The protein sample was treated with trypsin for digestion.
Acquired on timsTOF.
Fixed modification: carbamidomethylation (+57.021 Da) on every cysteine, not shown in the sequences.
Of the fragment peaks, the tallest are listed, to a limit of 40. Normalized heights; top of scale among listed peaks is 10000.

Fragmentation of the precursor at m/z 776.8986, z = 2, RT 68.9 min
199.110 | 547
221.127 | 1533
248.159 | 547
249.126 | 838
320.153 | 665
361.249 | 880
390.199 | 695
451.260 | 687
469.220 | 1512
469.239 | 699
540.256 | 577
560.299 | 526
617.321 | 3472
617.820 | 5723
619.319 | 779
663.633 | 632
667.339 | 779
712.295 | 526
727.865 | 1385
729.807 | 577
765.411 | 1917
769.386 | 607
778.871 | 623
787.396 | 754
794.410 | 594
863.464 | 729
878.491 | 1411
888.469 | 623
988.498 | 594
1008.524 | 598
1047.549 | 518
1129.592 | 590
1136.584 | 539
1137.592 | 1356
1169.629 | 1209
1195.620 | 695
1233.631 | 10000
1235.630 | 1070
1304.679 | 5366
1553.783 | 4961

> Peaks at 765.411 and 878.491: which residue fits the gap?
The separation is 113.080, consistent with leucine or isoleucine (L/I) at residue mass 113.084.

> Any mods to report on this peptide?
Yes. Modification list: oxidation on M10.

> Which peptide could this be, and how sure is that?
TFAPEEISAM[+15.9949]VLTK (confident)

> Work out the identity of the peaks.
248.159 is y2, 361.249 is y3, 765.411 is y7, 878.491 is y8, 1136.584 is y10, 1233.631 is y11, 617.321 is y11++, 1304.679 is y12, 249.126 is b2, 221.127 is a2

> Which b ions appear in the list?
b2.